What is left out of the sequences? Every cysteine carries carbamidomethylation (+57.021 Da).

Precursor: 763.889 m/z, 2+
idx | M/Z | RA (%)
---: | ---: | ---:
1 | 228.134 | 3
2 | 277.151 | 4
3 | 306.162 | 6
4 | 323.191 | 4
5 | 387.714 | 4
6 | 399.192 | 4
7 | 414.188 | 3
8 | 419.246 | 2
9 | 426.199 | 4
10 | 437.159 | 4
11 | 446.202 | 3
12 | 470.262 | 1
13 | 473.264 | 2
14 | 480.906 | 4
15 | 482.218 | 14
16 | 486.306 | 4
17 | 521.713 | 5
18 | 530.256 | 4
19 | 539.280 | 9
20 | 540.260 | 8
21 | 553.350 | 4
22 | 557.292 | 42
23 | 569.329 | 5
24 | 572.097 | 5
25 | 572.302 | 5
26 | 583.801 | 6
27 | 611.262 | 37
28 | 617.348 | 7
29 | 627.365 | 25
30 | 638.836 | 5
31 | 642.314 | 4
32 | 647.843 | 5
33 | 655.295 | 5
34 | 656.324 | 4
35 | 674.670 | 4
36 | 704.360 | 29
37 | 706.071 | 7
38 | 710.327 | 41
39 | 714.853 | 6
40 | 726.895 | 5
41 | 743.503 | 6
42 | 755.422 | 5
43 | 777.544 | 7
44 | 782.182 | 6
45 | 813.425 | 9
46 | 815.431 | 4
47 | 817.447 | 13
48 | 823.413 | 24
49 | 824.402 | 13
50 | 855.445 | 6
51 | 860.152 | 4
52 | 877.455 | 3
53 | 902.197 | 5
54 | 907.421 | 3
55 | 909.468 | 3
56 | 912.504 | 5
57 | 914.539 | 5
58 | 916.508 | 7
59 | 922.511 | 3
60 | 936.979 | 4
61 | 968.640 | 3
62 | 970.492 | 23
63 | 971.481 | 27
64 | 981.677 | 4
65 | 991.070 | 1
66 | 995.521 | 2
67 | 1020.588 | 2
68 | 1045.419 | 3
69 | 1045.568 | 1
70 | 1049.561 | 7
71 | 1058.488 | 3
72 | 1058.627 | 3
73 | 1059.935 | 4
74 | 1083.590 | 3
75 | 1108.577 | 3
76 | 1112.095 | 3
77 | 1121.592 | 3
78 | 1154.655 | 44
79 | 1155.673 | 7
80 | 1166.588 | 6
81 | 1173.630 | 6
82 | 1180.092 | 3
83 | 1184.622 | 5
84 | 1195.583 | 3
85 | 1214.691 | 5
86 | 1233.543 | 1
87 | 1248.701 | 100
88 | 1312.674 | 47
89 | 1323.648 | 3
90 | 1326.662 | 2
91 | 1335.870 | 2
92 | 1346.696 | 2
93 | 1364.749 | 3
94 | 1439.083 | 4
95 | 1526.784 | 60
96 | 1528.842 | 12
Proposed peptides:
1) DVQK[hydroxyisobutyryl]FLVECFR 0.90
PTMs: hydroxyisobutyrylation on K4 | Formula: C69H107N17O20S | Monoisotopic mass: 1525.7599 Da | Cleavages seen: 7 of 10 | From protein: Guanine nucleotide-binding protein subunit alpha-13 (Gna13, P27601) | Protein positions: 321-331 | Protein's organism: Mus musculus | Observed mass: 1525.763 Da
Peak annotations: 1312.674 y9 | 557.292 b4 | 710.327 y5 | 611.262 y4 | 704.360 b5 | 823.413 y6 | 970.492 y7 | 482.218 y3 | 817.447 b6 | 539.280 b4-H2O | 540.260 b4-NH3 | 916.508 b7 | 1166.588 y8-H2O | 583.801 y8-H2O++ | 1184.622 y8 | 647.843 y9-H2O++ | 1045.568 b8

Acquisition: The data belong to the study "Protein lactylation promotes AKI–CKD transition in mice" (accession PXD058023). The origin of the sample is Mus musculus. Sample details: material: kidney. Proteolysis: trypsin. Acquisition was done on timsTOF Pro. Fragments with a clear isotope pattern were recalculated as singly charged ions.